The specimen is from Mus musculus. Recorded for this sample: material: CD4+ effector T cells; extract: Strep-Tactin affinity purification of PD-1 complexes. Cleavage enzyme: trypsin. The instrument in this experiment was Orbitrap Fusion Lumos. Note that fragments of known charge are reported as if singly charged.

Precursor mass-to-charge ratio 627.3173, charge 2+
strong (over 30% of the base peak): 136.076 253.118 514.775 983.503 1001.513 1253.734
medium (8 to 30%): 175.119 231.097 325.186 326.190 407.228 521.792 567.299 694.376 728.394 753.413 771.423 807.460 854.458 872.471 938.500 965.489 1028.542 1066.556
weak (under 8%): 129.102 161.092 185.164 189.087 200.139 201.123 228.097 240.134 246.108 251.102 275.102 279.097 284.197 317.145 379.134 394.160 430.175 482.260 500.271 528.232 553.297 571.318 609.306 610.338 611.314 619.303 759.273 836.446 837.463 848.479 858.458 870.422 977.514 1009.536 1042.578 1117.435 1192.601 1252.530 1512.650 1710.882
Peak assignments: {"b_9": 1001.51, "Imm-Y": 136.08, "b_9-H2O": 983.50, "y_2": 253.12, "b_8-H2O": 854.46, "b_7": 771.42, "b_8": 872.47, "TE internal": 231.10, "b_7-H2O": 753.41, "b_2-H2O": 240.13, "b_5-H2O": 553.30, "b_4-H2O": 482.26, "TEY internal": 394.16, "b_4": 500.27, "SI internal": 201.12}
Best candidate: EKLEASITEYA
Posterior probability: 99%
Also possible: -
Modified residues: none
Elemental formula: C55H88N12O21
Monoisotopic mass: 1252.6187 Da
Error: +1.1 ppm
Share of listed intensity explained: 43%
Protein: Thioredoxin (Txn, P10639)
Organism: Mus musculus
Observed mass: 1252.620 Da
Residues whose order the peaks leave open: E1-E4, A5-I7, Y10-A11